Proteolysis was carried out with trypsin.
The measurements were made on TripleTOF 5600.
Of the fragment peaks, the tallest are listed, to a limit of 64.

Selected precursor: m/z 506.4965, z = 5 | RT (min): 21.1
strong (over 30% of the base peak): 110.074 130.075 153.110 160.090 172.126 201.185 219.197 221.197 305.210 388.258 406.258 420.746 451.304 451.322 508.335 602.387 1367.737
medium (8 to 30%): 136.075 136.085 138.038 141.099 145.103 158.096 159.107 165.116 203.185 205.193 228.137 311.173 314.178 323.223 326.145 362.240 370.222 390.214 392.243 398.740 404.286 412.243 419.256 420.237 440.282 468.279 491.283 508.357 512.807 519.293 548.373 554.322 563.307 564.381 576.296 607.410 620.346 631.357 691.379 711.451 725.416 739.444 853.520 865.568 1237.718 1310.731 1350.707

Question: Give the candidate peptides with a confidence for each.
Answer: (+304.21)-TPVHTIATNAGVEGAVVVGK(+304.21)
Match probability: 0.99
Also possible: none

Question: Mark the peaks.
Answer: 451.32 y1, 508.34 y2, 607.41 y3, 406.26 b1, 602.39 b3, 739.44 b4, 370.22 b4^2+, 420.75 b5^2+, 512.81 b7^2+, 620.35 b9^2+, 1310.73 b10, 1367.74 b11, 468.28 b6-H2O^2+, 554.32 b8-H2O^2+, 1350.71 b11-NH3, 725.42 b12-NH3^2+, 110.07 imm(H), 305.21 whole tag